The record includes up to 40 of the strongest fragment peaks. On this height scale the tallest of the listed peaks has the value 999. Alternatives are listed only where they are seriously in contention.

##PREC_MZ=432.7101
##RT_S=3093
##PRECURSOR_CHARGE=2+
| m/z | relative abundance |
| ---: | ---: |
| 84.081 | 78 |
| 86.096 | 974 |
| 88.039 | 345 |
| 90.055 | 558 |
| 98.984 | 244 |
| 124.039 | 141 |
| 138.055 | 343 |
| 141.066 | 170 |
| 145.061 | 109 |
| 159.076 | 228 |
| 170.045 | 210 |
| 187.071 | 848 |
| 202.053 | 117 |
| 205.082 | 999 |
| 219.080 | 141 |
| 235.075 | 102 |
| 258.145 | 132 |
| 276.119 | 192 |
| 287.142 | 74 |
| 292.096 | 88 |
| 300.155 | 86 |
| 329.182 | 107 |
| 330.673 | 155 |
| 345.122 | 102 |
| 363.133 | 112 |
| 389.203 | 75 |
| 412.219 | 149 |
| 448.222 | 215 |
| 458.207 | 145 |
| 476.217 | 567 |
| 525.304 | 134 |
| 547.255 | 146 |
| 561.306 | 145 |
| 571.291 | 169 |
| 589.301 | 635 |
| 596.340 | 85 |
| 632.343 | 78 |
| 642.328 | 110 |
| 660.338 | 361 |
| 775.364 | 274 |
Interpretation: AM[Oxidation]SGLIADA (confident)
PTMs: oxidation on M2
Molecular formula: C35H61N9O14S
Calculated mass: 863.4059 Da
Precursor error: -0.3 ppm
Share of listed intensity explained: 80%
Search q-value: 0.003
Protein match: Proteasome subunit alpha type-5 (PSMA5, P28066)
Residues: 77-85
Protein's organism: Homo sapiens
Stretches of unproven order: A1-M2, S3-G4
Peak assignments:
90.055  y1
205.082  y2
276.119  y3
389.203  y4
219.080  b2
363.133  b4
476.217  b5
589.301  b6
660.338  b7
775.364  b8
187.071  y2-18
345.122  b4-18
412.219  b5-64
458.207  b5-18
525.304  b6-64
571.291  b6-18
596.340  b7-64
642.328  b7-18
448.222  a5
561.306  a6
632.343  a7
145.061  int SG
235.075  int M[Oxidation]S
258.145  int SGL
292.096  int M[Oxidation]SG
300.155  int IAD
86.096  imm(L/I)
88.039  imm(D)

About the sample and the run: Sample organism: Homo sapiens. Sample conditions: run type: fraction series; strain: SK-N-MC expressing HLA-A*02:01; material: cells; health: Ewing sarcoma; treatment: interferon gamma; dose: 100 IU/mL; time: 24 h; extract: HLA class I peptides (bb7.2 immunoprecipitation); fraction: 9. No protease digestion was performed before the peptides were measured. Instrument: Orbitrap Fusion; fragmentation: HCD.